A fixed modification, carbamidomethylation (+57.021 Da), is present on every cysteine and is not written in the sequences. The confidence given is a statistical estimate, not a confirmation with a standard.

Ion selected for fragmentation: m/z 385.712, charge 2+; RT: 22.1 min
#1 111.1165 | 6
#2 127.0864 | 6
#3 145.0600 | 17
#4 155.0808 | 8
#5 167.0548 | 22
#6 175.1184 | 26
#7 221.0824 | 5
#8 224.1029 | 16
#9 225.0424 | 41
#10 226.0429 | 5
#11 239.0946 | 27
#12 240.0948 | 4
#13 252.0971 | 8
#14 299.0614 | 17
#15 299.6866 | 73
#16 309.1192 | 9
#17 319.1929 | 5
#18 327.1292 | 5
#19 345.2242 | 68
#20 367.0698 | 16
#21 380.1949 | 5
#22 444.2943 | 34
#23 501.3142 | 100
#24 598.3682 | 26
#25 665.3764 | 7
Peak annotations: y1 (175.1184), y3 (345.2242), y4 (444.2943), y5 (501.3142), y6 (598.3682), y6++ (299.6866), b4 (327.1292), b3-H2O (252.0971), b4-H2O (309.1192), a2 (145.0600), int. GP-CO (127.0864), int. GP (155.0808)
Peptide candidates:
1. DGPGVGLR, high
Modifications: none
Chemical formula: C32H55N11O11
Theoretical neutral mass: 769.4083 Da
Backbone bonds with an ion: 5 of 7
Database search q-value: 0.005
Observed mass: 769.409 Da

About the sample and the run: The proteins packaged in purified particles of medusavirus, a large DNA virus from hot spring water that infects Acanthamoeba, were identified. A single shotgun proteomics run of the purified virions was acquired. The sample: organism: Medusavirus; material: purified virus particles; extract: whole virion proteins, tryptic digest; genome: AP018495. The protease here was trypsin. MS instrument: Q Exactive Plus.